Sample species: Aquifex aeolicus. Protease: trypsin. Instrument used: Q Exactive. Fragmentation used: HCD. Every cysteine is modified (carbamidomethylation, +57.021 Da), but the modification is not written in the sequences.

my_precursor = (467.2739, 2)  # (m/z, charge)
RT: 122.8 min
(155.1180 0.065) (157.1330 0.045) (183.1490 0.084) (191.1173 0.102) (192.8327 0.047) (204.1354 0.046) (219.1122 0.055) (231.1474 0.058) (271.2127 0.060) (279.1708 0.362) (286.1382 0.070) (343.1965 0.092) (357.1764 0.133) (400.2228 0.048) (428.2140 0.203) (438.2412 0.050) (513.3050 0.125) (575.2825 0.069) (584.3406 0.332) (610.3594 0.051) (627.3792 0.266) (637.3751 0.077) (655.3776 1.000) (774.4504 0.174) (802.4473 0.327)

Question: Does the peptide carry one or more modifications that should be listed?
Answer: None to report.

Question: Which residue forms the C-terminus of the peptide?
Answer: L/I, that is, leucine or isoleucine.

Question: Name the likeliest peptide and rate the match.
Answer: KVDGLAAFL
Confidence: 0.99
Close rivals: none close

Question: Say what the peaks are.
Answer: 191.12 int AF-CO; 219.11 int AF; 279.17 y2; 286.14 int DGL; 343.20 b3; 357.18 int DGLA; 400.22 b4; 513.31 b5; 584.34 b6; 627.38 a7; 655.38 b7; 774.45 a8; 802.45 b8

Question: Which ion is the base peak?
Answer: The m/z 655.3776 peak is b7, meaning the first 7 residues (KVDGLAA), charge 1+.

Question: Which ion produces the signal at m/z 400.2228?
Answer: Assignment for m/z 400.2228: b4, i.e. the first 4 residues (KVDG), charge 1+.